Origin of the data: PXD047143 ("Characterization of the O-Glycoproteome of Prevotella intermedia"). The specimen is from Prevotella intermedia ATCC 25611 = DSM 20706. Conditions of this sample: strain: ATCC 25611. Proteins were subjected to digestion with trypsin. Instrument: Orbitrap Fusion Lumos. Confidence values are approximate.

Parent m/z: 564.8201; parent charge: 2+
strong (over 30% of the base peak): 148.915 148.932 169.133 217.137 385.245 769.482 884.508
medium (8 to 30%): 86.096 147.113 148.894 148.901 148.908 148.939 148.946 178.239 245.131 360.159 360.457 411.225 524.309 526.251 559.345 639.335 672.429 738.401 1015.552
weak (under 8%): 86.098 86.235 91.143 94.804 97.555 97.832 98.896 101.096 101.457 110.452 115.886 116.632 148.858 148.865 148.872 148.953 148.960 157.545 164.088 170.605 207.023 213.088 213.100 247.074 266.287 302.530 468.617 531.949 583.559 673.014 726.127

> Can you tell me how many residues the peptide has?
The peptide has 10 residues.

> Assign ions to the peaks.
217.137 [a2+], 769.482 [y7+], 884.508 [y8+], 385.245 [y7++], 86.096 [imm. L/I], 1015.552 [y9+], 559.345 [y5+], 524.309 [internal-PLAEL], 245.131 [b2+], 411.225 [internal-PLAE], 360.159 [b3+], 672.429 [y6+], 147.113 [y1+], 247.074 [internal-MD], 213.088 [internal-DP]

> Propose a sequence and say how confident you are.
1. LMDPLAELVK	0.99

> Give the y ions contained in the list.
y1, y5, y6, y7, y8 and y9.